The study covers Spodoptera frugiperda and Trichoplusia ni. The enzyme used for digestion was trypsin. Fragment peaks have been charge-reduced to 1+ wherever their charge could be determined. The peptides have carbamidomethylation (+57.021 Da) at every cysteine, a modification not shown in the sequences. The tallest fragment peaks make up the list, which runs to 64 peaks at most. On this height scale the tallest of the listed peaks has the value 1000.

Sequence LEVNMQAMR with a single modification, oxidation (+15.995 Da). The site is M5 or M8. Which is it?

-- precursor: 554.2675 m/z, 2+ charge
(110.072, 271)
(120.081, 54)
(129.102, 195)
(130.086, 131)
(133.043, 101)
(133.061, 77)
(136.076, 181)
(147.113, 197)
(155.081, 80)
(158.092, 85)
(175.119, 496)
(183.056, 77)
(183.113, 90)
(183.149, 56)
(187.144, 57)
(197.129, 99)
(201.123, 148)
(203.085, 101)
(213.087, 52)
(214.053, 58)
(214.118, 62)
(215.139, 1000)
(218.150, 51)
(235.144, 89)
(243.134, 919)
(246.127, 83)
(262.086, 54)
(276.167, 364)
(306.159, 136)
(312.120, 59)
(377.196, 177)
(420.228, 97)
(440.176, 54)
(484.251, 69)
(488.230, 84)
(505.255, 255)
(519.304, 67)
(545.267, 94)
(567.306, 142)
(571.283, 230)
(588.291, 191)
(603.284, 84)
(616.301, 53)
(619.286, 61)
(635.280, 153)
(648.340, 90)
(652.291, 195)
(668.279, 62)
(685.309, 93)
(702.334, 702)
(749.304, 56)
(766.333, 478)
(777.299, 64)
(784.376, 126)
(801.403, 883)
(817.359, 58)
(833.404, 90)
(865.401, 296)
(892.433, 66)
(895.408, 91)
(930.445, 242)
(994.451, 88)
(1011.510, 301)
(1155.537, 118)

LEVNM(+15.99)QAMR, with M5 as the site. It is M5, and not M8, that fits y(2) at 306.159, y(3) at 377.196 and y(4) at 505.255.

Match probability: 0.99
Peak assignments:
158.092 y(1)-NH3
175.119 y(1)
203.085 internal-AM
214.118 internal-VN
215.139 a(2)
243.134 b(2)
262.086 internal-NM(+15.99)
306.159 y(2)
377.196 y(3)
488.230 y(4)-NH3
505.255 y(4)
545.267 prec-H2O^2+
588.291 y(5)-CH4SO
603.284 b(5)
652.291 y(5)
702.334 y(6)-CH4SO
749.304 y(6)-NH3
766.333 y(6)
801.403 y(7)-CH4SO
865.401 y(7)
930.445 y(8)-CH4SO
994.451 y(8)